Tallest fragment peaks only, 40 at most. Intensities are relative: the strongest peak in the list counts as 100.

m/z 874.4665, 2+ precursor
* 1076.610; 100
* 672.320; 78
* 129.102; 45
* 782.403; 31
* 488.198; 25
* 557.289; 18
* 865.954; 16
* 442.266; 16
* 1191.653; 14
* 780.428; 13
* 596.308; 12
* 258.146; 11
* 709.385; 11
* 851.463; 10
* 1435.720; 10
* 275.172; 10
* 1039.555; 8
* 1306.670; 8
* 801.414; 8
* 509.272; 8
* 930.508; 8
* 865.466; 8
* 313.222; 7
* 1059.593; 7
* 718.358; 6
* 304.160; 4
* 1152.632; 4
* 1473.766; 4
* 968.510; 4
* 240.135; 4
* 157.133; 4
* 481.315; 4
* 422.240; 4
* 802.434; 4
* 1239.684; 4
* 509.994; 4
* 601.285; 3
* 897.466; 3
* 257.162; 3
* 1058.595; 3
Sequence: ALKEDDPKAALSSFQK, probability 0.99
PTMs: none
Precursor error: +1.8 ppm
Measured neutral mass: 1746.918 Da
Residues whose order the peaks leave open: A1-L2, P7-K8
Annotated peaks:
m/z 129.102: y1-H2O+
m/z 157.133: a2+
m/z 257.162: y2-H2O+
m/z 258.146: y2-NH3+
m/z 275.172: y2+
m/z 313.222: b3+
m/z 422.240: y3+
m/z 442.266: b4+
m/z 481.315: int. PKAAL
m/z 488.198: int. KEDD
m/z 509.272: y4+
m/z 557.289: b5+
m/z 596.308: y5+
m/z 672.320: b6+
m/z 709.385: y6+
m/z 718.358: y13++
m/z 780.428: y7+
m/z 782.403: y14++
m/z 801.414: b15++
m/z 851.463: y8+
m/z 865.466: prec-H2O++
m/z 865.954: prec-NH3++
m/z 897.466: b8+
m/z 968.510: b9+
m/z 1039.555: b10+
m/z 1058.595: y10-H2O+
m/z 1059.593: y10-NH3+
m/z 1076.610: y10+
m/z 1152.632: b11+
m/z 1191.653: y11+
m/z 1306.670: y12+
m/z 1435.720: y13+
m/z 1473.766: b14+

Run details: Sample origin: Homo sapiens. The protein sample was treated with trypsin for digestion. These are HCD spectra.